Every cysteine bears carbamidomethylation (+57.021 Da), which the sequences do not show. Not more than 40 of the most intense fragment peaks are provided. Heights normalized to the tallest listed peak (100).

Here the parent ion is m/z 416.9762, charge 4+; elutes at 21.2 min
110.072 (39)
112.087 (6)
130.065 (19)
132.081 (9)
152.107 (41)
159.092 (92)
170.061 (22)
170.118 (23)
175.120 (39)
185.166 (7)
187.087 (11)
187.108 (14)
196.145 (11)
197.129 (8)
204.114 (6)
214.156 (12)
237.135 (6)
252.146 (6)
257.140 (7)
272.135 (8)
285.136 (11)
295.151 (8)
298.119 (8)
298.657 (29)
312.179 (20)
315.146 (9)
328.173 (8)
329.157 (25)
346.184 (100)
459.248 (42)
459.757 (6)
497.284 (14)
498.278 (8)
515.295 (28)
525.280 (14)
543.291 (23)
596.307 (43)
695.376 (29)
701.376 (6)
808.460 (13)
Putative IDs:
* RDGK[hydroxyisobutyryl]WQIVHFHR (good, 90%)
Mods: hydroxyisobutyrylation on K4
Elemental formula: C76H113N25O18
Calculated monoisotopic mass: 1663.8695 Da
Error: +3.7 ppm
Intensity explained: 59%
Bonds covered: 9 of 11
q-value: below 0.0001
Protein match: Calcium/calmodulin-dependent protein kinase type II subunit alpha (Camk2a, P11798)
Stretches of unproven order: R1-D2, W5-Q6
Explained peaks:
110.072 (39) = H immonium
112.087 (6) = R-NH3 immonium
130.065 (19) = ?
132.081 (9) = ?
152.107 (41) = ?
159.092 (92) = W immonium
170.061 (22) = ?
170.118 (23) = ?
175.120 (39) = y1
185.166 (7) = ?
187.087 (11) = ?
187.108 (14) = ?
196.145 (11) = ?
197.129 (8) = ?
204.114 (6) = ?
214.156 (12) = ?
237.135 (6) = internal VH
252.146 (6) = ?
257.140 (7) = internal HF-CO
272.135 (8) = b2
285.136 (11) = internal HF
295.151 (8) = y2-NH3
298.119 (8) = ?
298.657 (29) = y4++
312.179 (20) = y2
315.146 (9) = internal WQ
328.173 (8) = ?
329.157 (25) = b3
346.184 (100) = ?
459.248 (42) = y3
459.757 (6) = ?
497.284 (14) = ?
498.278 (8) = ?
515.295 (28) = a4
525.280 (14) = b4-H2O
543.291 (23) = b4
596.307 (43) = y4
695.376 (29) = y5
701.376 (6) = ?
808.460 (13) = y6

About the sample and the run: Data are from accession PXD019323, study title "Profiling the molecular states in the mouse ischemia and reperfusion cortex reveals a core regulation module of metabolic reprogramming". Sample source (organism): Mus musculus. Digestion: trypsin. Fragment spectra were generated by HCD and measured on Q Exactive Plus.